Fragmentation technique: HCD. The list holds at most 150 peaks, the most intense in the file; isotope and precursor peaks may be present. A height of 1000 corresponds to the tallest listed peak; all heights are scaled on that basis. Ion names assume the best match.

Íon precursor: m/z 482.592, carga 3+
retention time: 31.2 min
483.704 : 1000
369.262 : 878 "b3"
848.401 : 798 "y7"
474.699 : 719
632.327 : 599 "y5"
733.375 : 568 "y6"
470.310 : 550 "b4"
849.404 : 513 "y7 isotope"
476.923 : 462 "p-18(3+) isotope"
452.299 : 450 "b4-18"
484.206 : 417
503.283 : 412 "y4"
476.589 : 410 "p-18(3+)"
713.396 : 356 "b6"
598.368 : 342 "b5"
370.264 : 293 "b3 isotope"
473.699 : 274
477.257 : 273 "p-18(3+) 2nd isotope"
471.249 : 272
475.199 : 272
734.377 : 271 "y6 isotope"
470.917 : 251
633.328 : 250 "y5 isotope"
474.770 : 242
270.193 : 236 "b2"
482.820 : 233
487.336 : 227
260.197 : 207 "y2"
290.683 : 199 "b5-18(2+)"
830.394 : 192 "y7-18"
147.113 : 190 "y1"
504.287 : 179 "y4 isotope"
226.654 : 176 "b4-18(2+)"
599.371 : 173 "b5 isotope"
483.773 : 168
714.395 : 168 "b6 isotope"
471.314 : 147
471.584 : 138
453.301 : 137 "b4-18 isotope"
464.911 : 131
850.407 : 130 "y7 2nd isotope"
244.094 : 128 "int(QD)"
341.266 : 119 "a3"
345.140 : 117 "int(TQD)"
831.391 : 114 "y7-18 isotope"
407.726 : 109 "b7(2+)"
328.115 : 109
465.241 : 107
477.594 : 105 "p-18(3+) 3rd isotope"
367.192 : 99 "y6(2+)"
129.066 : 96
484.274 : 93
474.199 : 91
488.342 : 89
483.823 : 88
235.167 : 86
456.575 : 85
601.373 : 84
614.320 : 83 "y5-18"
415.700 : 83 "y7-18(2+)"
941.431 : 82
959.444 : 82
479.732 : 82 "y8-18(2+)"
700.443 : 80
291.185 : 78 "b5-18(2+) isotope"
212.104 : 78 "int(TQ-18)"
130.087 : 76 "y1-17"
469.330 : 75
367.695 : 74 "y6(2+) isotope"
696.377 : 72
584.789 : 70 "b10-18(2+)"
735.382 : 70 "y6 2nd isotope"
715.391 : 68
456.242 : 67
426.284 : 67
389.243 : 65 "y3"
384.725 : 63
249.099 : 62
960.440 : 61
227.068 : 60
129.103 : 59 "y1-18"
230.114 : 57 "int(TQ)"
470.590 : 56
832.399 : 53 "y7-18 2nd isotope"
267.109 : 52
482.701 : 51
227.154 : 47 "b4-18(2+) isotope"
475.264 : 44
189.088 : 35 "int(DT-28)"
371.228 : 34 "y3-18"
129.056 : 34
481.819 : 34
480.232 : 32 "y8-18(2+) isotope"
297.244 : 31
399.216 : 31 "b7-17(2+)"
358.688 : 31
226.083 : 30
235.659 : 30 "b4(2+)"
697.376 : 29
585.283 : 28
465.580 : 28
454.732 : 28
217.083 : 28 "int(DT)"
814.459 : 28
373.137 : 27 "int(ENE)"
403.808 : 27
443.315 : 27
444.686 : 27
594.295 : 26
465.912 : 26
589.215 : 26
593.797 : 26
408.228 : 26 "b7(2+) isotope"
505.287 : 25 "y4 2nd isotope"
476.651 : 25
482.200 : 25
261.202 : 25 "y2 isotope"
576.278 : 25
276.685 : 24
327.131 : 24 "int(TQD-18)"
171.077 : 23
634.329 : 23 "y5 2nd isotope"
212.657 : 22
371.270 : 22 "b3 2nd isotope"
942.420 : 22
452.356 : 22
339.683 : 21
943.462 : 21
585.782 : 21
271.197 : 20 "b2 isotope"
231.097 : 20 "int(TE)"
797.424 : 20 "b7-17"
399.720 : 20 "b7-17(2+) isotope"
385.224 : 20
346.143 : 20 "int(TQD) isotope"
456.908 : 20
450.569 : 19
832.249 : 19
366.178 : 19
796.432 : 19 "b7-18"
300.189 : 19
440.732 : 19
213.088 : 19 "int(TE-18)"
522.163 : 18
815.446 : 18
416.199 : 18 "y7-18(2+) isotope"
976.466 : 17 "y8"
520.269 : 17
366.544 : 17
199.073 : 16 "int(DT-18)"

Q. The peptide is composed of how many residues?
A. The peptide has 12 residues.

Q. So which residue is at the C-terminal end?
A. Lysine (K).

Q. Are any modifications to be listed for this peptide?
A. No, there is none to report.

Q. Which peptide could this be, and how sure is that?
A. RLVTQDTENELK
ID confidence: 99%

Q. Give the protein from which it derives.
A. Signal transducer and activator of transcription 5A (STAT5A, P42229), residues 152 to 163; the same sequence is also encoded elsewhere (other genes: 1).

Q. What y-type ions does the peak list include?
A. y1, y2, y3, y4, y5, y6, y7 and y8.

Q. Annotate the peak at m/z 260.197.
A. m/z 260.197 is identified as y2, representing the last 2 residues (LK), charge 1+.